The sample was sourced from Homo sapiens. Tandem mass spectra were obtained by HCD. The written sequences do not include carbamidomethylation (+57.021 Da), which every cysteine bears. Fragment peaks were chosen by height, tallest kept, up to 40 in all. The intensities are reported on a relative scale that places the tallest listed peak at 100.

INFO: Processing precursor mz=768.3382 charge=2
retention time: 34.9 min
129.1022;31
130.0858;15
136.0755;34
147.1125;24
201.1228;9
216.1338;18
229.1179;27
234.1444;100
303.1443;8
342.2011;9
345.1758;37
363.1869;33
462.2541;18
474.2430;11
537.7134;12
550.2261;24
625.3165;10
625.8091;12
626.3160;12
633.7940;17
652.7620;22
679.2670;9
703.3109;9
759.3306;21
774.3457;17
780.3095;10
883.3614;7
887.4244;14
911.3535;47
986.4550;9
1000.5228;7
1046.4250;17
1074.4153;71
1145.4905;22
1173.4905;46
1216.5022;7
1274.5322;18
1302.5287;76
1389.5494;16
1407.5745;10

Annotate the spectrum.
{"147.11": "y1 +K", "234.14": "y2 +S", "363.19": "y3 +E", "462.25": "y4 +V", "625.32": "y5 +Y", "986.46": "y8 +ETM", "1216.50": "y10 +DD", "550.23": "b4", "679.27": "b5 +E", "780.31": "b6 +T", "911.35": "b7 +M", "1074.42": "b8 +Y", "537.71": "b8²⁺", "1173.49": "b9 +V", "1302.53": "b10 +E", "1389.55": "b11 +S", "129.10": "y1-H2O", "130.09": "y1-NH3", "216.13": "y2-H2O", "345.18": "y3-H2O", "303.14": "b2-NH3", "883.36": "a7", "1046.43": "a8", "1145.49": "a9", "1274.53": "a10", "759.33": "precursor-H2O²⁺", "201.12": "int. VE-CO", "229.12": "int. VE", "136.08": "Imm-Y"}

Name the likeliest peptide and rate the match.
{"YRDDETMYVESK": "99%"}

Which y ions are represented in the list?
y1, y2, y3, y4, y5, y8 and y10.

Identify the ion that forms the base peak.
m/z 234.1444, ion y2, the last 2 residues (SK), charge 1+.

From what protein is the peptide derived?
Actin-related protein 2/3 complex subunit 2 (ARPC2, O15144), residues 146 to 157.